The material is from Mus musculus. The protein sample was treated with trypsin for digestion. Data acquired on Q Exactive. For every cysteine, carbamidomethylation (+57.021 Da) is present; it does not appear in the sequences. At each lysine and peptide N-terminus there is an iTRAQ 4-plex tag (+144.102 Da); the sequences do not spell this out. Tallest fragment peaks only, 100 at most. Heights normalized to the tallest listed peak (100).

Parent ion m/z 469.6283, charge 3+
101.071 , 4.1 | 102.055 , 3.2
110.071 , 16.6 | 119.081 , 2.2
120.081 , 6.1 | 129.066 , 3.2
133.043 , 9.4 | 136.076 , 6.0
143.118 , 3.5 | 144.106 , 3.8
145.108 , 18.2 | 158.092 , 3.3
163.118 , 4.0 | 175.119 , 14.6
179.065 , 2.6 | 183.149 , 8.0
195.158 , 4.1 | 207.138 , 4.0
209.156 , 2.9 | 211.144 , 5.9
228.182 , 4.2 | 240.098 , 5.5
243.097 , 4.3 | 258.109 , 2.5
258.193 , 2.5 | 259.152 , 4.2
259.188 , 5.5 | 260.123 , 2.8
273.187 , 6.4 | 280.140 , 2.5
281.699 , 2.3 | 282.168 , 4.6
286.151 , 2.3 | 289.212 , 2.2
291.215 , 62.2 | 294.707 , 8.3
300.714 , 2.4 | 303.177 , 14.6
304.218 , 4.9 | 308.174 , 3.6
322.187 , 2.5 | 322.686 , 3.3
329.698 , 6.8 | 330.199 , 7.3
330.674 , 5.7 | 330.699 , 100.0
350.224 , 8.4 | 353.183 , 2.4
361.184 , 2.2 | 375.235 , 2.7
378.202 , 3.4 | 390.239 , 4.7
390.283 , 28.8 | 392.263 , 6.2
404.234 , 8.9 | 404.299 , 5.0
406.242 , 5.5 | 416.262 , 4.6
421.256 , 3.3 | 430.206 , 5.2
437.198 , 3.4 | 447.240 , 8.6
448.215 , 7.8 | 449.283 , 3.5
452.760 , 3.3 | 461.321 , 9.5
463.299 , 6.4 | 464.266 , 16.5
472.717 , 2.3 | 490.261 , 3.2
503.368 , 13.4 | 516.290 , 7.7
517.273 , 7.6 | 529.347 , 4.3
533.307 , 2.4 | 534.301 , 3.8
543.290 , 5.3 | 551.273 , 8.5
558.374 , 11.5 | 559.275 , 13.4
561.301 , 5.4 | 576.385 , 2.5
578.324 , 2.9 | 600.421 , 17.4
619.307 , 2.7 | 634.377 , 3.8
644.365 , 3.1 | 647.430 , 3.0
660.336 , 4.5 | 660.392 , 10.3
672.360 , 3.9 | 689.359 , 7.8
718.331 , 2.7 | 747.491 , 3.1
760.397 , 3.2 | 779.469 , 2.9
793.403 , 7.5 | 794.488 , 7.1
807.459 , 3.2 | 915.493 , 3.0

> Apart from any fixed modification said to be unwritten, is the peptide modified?
No, none.

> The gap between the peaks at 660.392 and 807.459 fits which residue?
They sit 147.067 apart, and that matches phenylalanine (F) (residue mass 147.068).

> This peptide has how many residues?
8 residues long.

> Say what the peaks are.
291.22: y1+; 390.28: y2+; 503.37: y3+; 600.42: y4+; 300.71: y4++; 747.49: y5+; 209.16: b1++; 273.19: b2++; 660.39: b3+; 330.70: b3++; 807.46: b4+; 404.23: b4++; 452.76: b5++; 322.19: b3-NH3++; 779.47: a4+; 101.07: imm Q; 120.08: imm F; 145.11: cleaved tag

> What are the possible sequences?
KQDFPLVK - very high

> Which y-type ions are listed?
y1, y2, y3, y4 and y5.

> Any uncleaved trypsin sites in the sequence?
The enzyme failed to cut after K1, giving a count of 1.

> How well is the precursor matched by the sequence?
Using the theoretical m/z of 469.6292, one obtains an error of -2.0 ppm.

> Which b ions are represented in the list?
b1, b2, b3, b4 and b5.